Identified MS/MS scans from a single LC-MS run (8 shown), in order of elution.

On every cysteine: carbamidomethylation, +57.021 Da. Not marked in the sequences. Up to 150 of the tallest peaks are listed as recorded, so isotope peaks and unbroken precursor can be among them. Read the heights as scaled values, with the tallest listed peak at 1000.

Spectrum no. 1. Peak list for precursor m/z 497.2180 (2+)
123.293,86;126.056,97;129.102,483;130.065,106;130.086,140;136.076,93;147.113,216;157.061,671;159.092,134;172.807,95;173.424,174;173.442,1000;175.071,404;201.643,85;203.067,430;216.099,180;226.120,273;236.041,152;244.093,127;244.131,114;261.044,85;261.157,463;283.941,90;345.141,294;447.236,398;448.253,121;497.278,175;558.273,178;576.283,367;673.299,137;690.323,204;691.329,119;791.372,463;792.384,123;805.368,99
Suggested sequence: SDTNEWNK (very strong)
Molecular formula: C41H60N12O17
Protein match: Ankycorbin (Rai14, Q9EP71)
Stretches of unproven order: S1-D2
Peak identities:
m/z 147.11: y1
m/z 261.16: y2
m/z 447.24: y3
m/z 576.28: y4
m/z 690.32: y5
m/z 791.37: y6
m/z 203.07: b2
m/z 129.10: y1-H2O
m/z 130.09: y1-NH3
m/z 244.13: y2-NH3
m/z 558.27: y4-H2O
m/z 673.30: y5-NH3
m/z 175.07: a2
m/z 216.10: TN internal
m/z 244.09: NE internal
m/z 345.14: TNE internal
m/z 159.09: immonium W
m/z 691.33: y5 isotope

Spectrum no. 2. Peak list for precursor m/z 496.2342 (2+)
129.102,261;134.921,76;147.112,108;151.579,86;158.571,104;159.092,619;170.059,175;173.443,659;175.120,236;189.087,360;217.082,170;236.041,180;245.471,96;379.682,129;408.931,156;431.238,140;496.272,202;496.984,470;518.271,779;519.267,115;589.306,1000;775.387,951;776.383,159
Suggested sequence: SEWASQQR (very strong)
Molecular formula: C41H62N14O15
Protein match: PAS domain-containing serine/threonine-protein kinase (Pask, Q8CEE6)
Stretches of unproven order: S1-E2
Peak identities:
m/z 175.12: y1
m/z 431.24: y3
m/z 518.27: y4
m/z 589.31: y5
m/z 775.39: y6
m/z 217.08: b2
m/z 379.68: y6-NH3(2+)
m/z 189.09: a2
m/z 159.09: immonium W
m/z 776.38: y6 isotope

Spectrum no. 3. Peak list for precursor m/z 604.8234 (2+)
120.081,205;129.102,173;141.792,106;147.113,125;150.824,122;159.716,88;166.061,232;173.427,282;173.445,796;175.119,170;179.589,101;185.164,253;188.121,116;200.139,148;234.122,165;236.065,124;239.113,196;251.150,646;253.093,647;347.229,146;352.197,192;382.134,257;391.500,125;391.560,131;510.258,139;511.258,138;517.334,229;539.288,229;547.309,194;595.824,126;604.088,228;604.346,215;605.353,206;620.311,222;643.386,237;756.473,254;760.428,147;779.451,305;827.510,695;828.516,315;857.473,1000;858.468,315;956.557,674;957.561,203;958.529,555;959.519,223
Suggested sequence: DHEALVQLQR (very strong)
Molecular formula: C51H85N17O17
Protein match: Coiled-coil domain-containing protein 88B (Ccdc88b, Q4QRL3)
Stretches of unproven order: V6-Q9
Peak identities:
m/z 175.12: y1
m/z 643.39: y5
m/z 756.47: y6
m/z 827.51: y7
m/z 956.56: y8
m/z 547.31: y9(2+)
m/z 253.09: b2
m/z 382.13: b3
m/z 595.82: precursor-H2O(2+)
m/z 828.52: y7 isotope
m/z 957.56: y8 isotope
Probable second peptide in the scan: LHTPQDGLSLK [z=2] - y1 147.11, b2 251.15, y3 347.23, b3 352.20, y5 517.33, y8 857.47

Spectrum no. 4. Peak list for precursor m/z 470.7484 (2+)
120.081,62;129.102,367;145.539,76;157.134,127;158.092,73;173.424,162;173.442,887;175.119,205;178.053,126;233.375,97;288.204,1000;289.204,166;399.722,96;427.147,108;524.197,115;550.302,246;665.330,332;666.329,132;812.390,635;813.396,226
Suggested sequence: KFDFDLR (very strong)
Molecular formula: C44H65N11O12
Protein match: GRB10-interacting GYF protein 1 (Gigyf1, Q99MR1)
Stretches of unproven order: F4-D5
Peak identities:
m/z 175.12: y1
m/z 288.20: y2
m/z 550.30: y4
m/z 665.33: y5
m/z 812.39: y6
m/z 158.09: y1-NH3
m/z 120.08: immonium F
m/z 666.33: y5 isotope
m/z 813.40: y6 isotope

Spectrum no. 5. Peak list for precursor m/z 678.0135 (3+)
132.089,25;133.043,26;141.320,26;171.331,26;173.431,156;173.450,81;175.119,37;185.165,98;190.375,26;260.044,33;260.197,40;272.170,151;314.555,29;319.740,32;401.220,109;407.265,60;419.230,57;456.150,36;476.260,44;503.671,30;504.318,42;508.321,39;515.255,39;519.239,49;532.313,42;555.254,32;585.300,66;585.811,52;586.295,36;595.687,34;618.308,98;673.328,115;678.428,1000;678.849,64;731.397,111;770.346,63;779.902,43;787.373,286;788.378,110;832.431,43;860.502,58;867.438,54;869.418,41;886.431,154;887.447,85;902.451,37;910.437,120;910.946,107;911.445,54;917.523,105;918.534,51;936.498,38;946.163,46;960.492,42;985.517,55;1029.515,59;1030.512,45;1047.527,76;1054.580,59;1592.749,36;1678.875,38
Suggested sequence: IVCTFYGHHGPIYALQR (strong)
Molecular formula: C94H138N26O23S
Protein match: Dynein axonemal intermediate chain 2 (Dnai2, A2AC93)
Stretches of unproven order: I1-V2, C3-T4, F5-H8, P11-Q16
Peak identities:
m/z 175.12: y1
m/z 860.50: y7
m/z 917.52: y8
m/z 1054.58: y9
m/z 779.90: y13(2+)
m/z 910.44: y15(2+)
m/z 185.17: a2
m/z 133.04: immonium C(cam)
m/z 910.95: y15(2+) isotope
m/z 911.45: y15(2+) 2nd isotope
m/z 918.53: y8 isotope

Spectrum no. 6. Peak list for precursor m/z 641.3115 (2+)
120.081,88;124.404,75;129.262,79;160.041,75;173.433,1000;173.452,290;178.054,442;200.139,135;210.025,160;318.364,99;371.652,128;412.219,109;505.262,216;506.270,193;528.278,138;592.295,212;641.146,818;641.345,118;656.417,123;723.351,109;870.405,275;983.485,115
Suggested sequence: SPNLFMSPSSSK (strong)
Molecular formula: C55H88N14O19S
Protein match: Predicted gene, 50092 (Gm50092, A0A3Q4EGK1)
Stretches of unproven order: S1-N3, F5-M6, P8-K12
Peak identities:
m/z 505.26: y5
m/z 592.30: y6
m/z 870.41: y8
m/z 983.49: y9
m/z 412.22: b4
m/z 120.08: immonium F

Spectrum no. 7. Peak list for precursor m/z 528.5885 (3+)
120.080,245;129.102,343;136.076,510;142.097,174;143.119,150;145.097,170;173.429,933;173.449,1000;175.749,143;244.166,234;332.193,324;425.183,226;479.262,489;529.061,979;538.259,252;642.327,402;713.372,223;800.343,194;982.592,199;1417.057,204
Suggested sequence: TADHLFDAAYFGQK (very strong)
Molecular formula: C73H102N18O22
Protein match: DNA-directed RNA polymerase subunit (Polr3a, B2RXC6)
Stretches of unproven order: T1-H4, F6-D7, G12-K14
Peak identities:
m/z 332.19: y3
m/z 479.26: y4
m/z 642.33: y5
m/z 713.37: y6
m/z 425.18: b4
m/z 538.26: b5
m/z 800.34: b7
m/z 129.10: y1-H2O
m/z 145.10: a2
m/z 120.08: immonium F
m/z 136.08: immonium Y

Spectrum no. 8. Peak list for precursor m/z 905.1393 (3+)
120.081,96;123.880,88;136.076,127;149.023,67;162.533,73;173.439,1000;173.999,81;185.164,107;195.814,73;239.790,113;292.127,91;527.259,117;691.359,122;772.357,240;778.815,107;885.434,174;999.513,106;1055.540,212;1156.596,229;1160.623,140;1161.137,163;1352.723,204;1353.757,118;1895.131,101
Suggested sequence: LVQQTILCYQNPVTGLLSASHDQK (strong)
Molecular formula: C118H193N33O38S
Protein match: Phosphorylase b kinase regulatory subunit alpha, liver isoform (Phka2, Q8BWJ3)
Stretches of unproven order: L1-N11, P12-V13, G15-L16, S18-S20, H21-K24
Peak identities:
m/z 527.26: y4
m/z 772.36: y7
m/z 885.43: y8
m/z 1055.54: y10
m/z 1156.60: y11
m/z 1352.72: y13
m/z 185.16: a2
m/z 136.08: immonium Y

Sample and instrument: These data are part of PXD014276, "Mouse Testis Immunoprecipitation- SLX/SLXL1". Species: Mus musculus. Immunoprecipitation of SLX/SLXL1 from mouse testis lysate followed by mass spectrometry. Testes from wild type, Slx knockout, Slxl1 knockout and double knockout males were compared to identify interacting proteins. The proteins underwent trypsin digestion. Spectra were acquired by HCD fragmentation.